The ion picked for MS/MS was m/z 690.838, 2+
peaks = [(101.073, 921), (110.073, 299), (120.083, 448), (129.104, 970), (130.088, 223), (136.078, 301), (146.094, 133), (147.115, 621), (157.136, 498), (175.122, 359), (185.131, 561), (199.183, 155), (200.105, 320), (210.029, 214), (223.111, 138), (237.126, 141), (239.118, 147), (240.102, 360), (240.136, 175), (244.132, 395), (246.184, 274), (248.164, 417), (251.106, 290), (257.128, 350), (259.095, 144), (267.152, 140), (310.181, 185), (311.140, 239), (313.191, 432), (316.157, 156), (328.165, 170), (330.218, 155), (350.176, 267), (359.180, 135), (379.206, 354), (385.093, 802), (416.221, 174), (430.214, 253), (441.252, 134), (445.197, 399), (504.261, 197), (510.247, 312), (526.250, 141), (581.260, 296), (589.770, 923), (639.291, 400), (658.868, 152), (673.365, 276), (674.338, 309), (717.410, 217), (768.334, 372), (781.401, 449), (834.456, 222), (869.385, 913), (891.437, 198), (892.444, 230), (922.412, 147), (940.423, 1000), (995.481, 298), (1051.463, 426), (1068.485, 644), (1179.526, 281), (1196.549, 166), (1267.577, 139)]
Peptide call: LAQQATEEMMTK
Estimated probability: 0.99
Chemical formula: C56H97N15O21S2; Monoisotopic mass: 1379.6425 Da; Matched intensity: 55%; Bonds covered: 11 of 11; Cleavage: one end was not made by the enzyme; Order not shown by the fragments: none
Matched peaks: imm Q at 101.073; y1-H2O at 129.104; y1-NH3 at 130.088; y1 at 147.115; a2 at 157.136; b2 at 185.131; internal AQ at 200.105; y2 at 248.164; internal QQ at 257.128; internal EE at 259.095; b3 at 313.191; internal AQQ at 328.165; y3 at 379.206; b4 at 441.252; y4 at 510.247; y10-H2O++ at 589.770; y5 at 639.291; y6 at 768.334; y7 at 869.385; y8-H2O at 922.412; y8 at 940.423; y9-NH3 at 1051.463; y9 at 1068.485; y10-NH3 at 1179.526; y10 at 1196.549; y11 at 1267.577

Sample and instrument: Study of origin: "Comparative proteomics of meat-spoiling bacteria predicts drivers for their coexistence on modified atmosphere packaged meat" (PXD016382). Conditions of this sample: material: bacterial cells; medium: meat simulation medium; time: exponential growth phase. Digestion enzyme: trypsin. Spectra were recorded on Q Exactive HF-X using HCD fragmentation.